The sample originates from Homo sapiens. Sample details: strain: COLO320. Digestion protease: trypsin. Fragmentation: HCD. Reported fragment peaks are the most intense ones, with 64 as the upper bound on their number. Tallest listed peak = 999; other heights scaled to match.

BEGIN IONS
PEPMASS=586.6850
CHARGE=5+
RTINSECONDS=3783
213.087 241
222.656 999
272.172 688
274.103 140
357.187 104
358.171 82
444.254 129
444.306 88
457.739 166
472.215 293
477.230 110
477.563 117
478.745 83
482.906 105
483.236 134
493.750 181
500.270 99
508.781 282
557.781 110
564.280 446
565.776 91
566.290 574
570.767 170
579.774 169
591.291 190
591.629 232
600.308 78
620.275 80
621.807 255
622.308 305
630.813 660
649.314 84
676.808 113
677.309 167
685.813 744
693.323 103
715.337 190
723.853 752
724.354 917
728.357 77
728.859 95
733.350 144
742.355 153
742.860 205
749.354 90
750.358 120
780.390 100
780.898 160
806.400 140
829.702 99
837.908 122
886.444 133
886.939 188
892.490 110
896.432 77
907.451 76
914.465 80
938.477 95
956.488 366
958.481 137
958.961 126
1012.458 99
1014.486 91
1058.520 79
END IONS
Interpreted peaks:
m/z 444.306: y3
m/z 222.656: y3(2+)
m/z 444.254: y7(2+)
m/z 508.781: y8(2+)
m/z 566.290: y9(2+)
m/z 630.813: y10(2+)
m/z 723.853: y11(2+)
m/z 482.906: y11(3+)
m/z 780.390: y12(2+)
m/z 837.908: y13(2+)
m/z 886.444: y14(2+)
m/z 591.291: y14(3+)
m/z 357.187: b3
m/z 472.215: b4
m/z 600.308: b5
m/z 715.337: b6
m/z 358.171: b6(2+)
m/z 1014.486: b9
m/z 579.774: b11(2+)
m/z 685.813: b13(2+)
m/z 742.355: b14(2+)
m/z 500.270: y8-NH3(2+)
m/z 557.781: y9-NH3(2+)
m/z 621.807: y10-H2O(2+)
m/z 622.308: y10-NH3(2+)
m/z 570.767: b11-H2O(2+)
m/z 676.808: b13-H2O(2+)
m/z 677.309: b13-NH3(2+)
m/z 733.350: b14-H2O(2+)
m/z 213.087: int PD
m/z 591.629: y14(3+) isotope
m/z 724.354: y11(2+) isotope
m/z 742.860: b14(2+) isotope
m/z 780.898: y12(2+) isotope
m/z 886.939: y14(2+) isotope
Potential peptides: {"RAEDKDEGIGSPDIWEDEKAEDLRR": "almost certain, 99%"}
Modifications: none; Molecular formula: C122H193N37O47; Mass error: +1.2 ppm; Explained intensity: 69%; Backbone bonds with an ion: 14 of 24; Taxon: Homo sapiens; Precursor neutral mass: 2928.389 Da; Stretches of unproven order: R1-E3, E7-I9, G10-S11, K19-D22, L23-R25